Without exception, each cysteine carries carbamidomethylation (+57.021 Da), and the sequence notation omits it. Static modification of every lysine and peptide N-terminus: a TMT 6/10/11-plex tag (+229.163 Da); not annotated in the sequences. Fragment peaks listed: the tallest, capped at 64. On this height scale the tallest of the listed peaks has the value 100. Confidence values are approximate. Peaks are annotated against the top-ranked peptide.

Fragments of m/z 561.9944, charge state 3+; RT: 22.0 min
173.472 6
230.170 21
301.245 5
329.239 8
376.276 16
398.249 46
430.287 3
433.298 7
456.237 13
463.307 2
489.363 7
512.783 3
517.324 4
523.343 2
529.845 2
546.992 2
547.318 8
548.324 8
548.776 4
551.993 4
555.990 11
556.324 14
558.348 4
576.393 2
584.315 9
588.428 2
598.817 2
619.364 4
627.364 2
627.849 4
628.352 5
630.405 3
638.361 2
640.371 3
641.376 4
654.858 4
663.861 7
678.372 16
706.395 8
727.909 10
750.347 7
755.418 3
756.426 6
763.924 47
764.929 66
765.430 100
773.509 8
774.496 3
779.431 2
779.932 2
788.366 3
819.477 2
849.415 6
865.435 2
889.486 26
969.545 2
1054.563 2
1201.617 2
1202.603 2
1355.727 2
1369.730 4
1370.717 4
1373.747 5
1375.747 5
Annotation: {"376.276": "y1", "489.363": "y2", "588.428": "y3", "773.509": "y5", "1054.563": "y8", "627.849": "y10++", "1355.727": "y11", "678.372": "y11++", "329.239": "b1", "430.287": "b2", "517.324": "b3", "630.405": "b4", "301.245": "a1", "555.990": "precursor-H2O+++", "556.324": "precursor-NH3+++", "230.170": "whole tag", "628.352": "y10++ 13C"}
Best candidate: VTSIGSDANVIK with a sodium ion in place of a proton (+21.982 Da) (unlocalised)
Est. probability: 90%
Other candidates: none in contention
Taxon: Chlamydomonas reinhardtii | Observed mass: 1682.961 Da

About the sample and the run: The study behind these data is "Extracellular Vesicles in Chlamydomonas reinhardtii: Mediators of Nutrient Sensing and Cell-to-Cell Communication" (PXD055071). The sample was prepared from Chlamydomonas reinhardtii. The protein sample was treated with trypsin for digestion. Fragmentation by HCD; spectra measured on Orbitrap Fusion.